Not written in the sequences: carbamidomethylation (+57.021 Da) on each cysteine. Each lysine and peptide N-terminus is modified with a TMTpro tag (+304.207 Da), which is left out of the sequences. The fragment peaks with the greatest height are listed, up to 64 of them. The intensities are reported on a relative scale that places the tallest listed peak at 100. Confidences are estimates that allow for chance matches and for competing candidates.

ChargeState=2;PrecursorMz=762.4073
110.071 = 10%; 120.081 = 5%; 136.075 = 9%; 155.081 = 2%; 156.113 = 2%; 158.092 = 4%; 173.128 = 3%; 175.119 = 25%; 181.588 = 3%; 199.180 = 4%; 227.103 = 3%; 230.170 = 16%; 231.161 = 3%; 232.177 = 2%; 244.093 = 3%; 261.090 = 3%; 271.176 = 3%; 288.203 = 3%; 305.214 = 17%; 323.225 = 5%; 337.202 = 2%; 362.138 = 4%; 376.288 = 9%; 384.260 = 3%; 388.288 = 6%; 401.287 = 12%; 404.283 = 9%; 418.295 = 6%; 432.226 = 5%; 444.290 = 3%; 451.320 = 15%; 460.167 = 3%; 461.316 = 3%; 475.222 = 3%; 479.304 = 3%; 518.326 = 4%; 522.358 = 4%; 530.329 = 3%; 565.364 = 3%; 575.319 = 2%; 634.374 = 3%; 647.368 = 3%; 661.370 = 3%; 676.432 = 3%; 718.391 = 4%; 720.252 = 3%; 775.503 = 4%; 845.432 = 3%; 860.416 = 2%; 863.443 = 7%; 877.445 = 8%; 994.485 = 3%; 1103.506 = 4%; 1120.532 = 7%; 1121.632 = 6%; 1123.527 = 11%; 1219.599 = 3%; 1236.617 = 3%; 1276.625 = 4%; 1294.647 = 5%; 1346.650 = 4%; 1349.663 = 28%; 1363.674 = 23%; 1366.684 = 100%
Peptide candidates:
- VNEDTMELIR (prob. 99%)
PTMs: only the fixed ones
Molecular formula: C58[13C]7H111N15[15N]2O22S
Monoisotopic mass: 1522.7986 Da
Error: +1.0 ppm
Bonds covered: 8 of 9
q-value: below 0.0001
Order not fixed by the main ion series: D4-T5
Peak identities:
mz,ion
175.12,y1
305.21,intact tag
401.29,y3
1123.53,b7
404.28,b1
376.29,a1
877.45,y7
1120.53,y9
863.44,b5
158.09,y1-NH3
1103.51,y9-NH3
518.33,b2
362.14,int(TME)
661.37,y5
288.20,y2
271.18,y2-NH3
647.37,b3
530.33,y4
1236.62,b8
994.49,b6
475.22,int(TMEL)
845.43,b5-H2O
384.26,y3-NH3
460.17,int(NEDT)
860.42,y7-NH3

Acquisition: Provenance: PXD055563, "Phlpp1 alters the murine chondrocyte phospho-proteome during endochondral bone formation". Origin (species): Mus musculus. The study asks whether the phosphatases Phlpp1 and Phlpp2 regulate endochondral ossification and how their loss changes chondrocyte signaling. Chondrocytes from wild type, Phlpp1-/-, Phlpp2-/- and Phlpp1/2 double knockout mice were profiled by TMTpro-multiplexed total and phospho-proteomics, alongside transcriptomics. Sample details: material: chondrocytes; extract: total protein (unenriched); fraction: 06. Proteins were digested with trypsin. The data come from Orbitrap Fusion Lumos.